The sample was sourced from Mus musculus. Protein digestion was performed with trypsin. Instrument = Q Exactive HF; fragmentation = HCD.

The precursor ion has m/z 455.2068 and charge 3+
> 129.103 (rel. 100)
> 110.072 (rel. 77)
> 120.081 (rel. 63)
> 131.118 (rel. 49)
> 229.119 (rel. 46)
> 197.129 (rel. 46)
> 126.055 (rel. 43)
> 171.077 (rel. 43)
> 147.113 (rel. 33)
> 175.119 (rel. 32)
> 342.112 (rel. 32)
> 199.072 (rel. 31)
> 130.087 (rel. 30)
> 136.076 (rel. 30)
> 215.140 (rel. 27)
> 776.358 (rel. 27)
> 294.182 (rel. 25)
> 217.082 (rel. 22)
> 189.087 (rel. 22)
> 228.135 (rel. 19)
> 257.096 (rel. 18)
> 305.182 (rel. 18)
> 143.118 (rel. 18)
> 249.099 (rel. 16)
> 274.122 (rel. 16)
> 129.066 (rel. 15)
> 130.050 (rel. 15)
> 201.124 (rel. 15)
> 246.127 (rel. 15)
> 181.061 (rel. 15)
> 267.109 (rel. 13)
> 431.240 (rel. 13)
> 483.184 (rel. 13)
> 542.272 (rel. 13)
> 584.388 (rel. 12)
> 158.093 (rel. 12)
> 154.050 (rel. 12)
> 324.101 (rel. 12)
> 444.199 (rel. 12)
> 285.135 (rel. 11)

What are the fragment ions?
| m/z | ion |
|---|---|
| 147.113 | y1 +K |
| 294.182 | y2 +F |
| 431.240 | y3 +H |
| 776.358 | y6 +SEE |
| 217.082 | b2 +ES |
| 129.103 | y1-H2O |
| 130.087 | y1-NH3 |
| 542.272 | y4-H2O |
| 444.199 | y7-H2O++ |
| 199.072 | b2-H2O |
| 189.087 | a2 |
| 483.184 | int(SEEH) |
| 110.072 | imm H |
| 120.081 | imm F |

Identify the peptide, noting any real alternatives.
ESEIESEEHFK - 99%